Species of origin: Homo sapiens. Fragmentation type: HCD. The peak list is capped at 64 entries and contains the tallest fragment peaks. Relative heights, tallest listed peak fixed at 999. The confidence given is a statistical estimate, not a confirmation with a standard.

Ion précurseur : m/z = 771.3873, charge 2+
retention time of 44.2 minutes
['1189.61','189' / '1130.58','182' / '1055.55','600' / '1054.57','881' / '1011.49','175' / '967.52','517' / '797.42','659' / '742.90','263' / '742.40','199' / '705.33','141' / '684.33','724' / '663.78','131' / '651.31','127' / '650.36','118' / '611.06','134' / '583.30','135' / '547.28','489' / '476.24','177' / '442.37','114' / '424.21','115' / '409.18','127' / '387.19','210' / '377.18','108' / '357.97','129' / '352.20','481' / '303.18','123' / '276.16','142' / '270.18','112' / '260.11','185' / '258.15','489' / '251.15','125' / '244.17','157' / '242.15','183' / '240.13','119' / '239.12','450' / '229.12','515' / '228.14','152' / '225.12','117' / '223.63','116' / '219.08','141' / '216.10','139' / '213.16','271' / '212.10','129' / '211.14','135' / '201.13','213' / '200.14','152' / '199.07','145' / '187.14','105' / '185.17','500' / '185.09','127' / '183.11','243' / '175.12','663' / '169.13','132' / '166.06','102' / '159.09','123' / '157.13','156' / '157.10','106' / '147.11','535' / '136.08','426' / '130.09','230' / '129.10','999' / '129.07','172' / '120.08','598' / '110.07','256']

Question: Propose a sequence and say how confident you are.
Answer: LDMQSGIIHAAEEK
Probability: 0.99

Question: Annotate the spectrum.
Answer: 110.07 (imm H), 129.10 (y1-H2O), 130.09 (y1-NH3), 147.11 (y1), 201.13 (a2), 229.12 (b2), 258.15 (y2-H2O), 276.16 (y2), 387.19 (y3-H2O), 476.24 (y4), 547.28 (y5), 583.30 (y11-NH3++), 684.33 (y6), 797.42 (y7), 967.52 (y9)

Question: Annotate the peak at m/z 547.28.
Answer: For m/z 547.28, the assignment is y5: the last 5 residues (AAEEK), charge 1+.